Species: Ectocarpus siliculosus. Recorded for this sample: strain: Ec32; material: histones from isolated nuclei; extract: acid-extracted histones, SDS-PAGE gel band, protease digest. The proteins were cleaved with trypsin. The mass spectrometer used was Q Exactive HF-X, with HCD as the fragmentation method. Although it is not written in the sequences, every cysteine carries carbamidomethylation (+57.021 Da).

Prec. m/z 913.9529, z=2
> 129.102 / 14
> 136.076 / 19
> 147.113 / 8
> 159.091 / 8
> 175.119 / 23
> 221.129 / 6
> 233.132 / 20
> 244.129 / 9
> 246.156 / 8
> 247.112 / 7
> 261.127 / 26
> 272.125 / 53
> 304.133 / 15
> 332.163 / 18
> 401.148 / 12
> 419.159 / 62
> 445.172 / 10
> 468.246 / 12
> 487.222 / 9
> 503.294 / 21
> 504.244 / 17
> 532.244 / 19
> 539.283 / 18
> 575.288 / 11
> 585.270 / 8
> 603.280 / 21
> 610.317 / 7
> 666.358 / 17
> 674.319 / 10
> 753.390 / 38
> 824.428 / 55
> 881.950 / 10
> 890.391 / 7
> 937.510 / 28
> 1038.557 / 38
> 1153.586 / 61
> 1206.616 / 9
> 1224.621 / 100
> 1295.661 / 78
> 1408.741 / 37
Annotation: 136.076 [immonium Y] | 175.119 [y1] | 233.132 [M[Oxidation]L-CO internal] | 244.129 [a3] | 246.156 [y2] | 247.112 [VM[Oxidation] internal] | 261.127 [M[Oxidation]L internal] | 272.125 [b3] | 304.133 [GVM[Oxidation] internal] | 332.163 [M[Oxidation]LA internal] | 401.148 [b4-H2O] | 419.159 [b4] | 468.246 [b5-CH4SO] | 503.294 [y5] | 532.244 [b5] | 539.283 [b6-CH4SO] | 575.288 [a6] | 585.270 [b6-H2O] | 603.280 [b6] | 610.317 [b7-CH4SO] | 666.358 [y6] | 674.319 [b7] | 753.390 [y7] | 824.428 [y8] | 881.950 [precursor-CH4SO²⁺] | 890.391 [b9] | 937.510 [y9] | 1038.557 [y10] | 1153.586 [y11] | 1206.616 [y12-H2O] | 1224.621 [y12] | 1295.661 [y13] | 1408.741 [y14]
Best candidate: DGVM[Oxidation]LAADTLASYGSLAR 99%
Chemical formula: C77H127N21O28S
Mass error: +1.8 ppm
Bond coverage: 13 of 17
Protein: Proteasome subunit beta (Psb4, D8LRR1)
Residues: 44-61
Species: Ectocarpus siliculosus
Observed mass: 1825.891 Da